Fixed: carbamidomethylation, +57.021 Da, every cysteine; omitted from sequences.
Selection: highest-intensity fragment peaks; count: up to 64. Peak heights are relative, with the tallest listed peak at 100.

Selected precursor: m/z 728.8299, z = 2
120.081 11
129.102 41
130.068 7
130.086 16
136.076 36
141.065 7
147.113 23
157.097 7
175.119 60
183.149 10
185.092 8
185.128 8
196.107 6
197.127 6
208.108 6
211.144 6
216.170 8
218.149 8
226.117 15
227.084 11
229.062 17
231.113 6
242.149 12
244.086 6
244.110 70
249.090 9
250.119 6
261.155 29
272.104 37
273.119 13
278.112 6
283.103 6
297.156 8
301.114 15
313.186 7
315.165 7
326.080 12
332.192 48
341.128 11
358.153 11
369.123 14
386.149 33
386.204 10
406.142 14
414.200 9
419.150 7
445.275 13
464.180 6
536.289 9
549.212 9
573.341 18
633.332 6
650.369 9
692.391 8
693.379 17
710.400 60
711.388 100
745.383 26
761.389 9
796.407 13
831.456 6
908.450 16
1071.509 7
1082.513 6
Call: [Delta:H(2)C(2)]-NMNYYGDGAIANK
Conf.: 90%
PTMs: an acetaldehyde adduct on the N-terminus
Error: -0.0 ppm
Share of listed intensity explained: 45%
Bond coverage: 9 of 12
Order taken from the database: G6-A9
Peak annotations: 244.11: a2, 332.19: y3, 129.10: y1-H2O, 272.10: b2, 136.08: immonium Y, 386.15: b3, 261.16: y2, 745.38: y8, 147.11: y1, 908.45: y9, 130.09: y1-NH3, 301.11: int. GDGA, 369.12: b3-NH3, 445.28: y4, 242.15: int. GAI, 358.15: a3, 549.21: b4, 141.07: b1, 1071.51: y10, 315.17: y3-NH3, 313.19: int. GAIA

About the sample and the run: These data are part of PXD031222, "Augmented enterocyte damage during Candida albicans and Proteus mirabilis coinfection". Organisms in this study: Candida albicans and Proteus mirabilis HI4320. Recorded for this sample: strain: HI4320; medium: KBM cell culture medium; treatment: none (unconditioned medium); time: 5 h. Protease for the digest: trypsin. MS instrument: Q Exactive HF.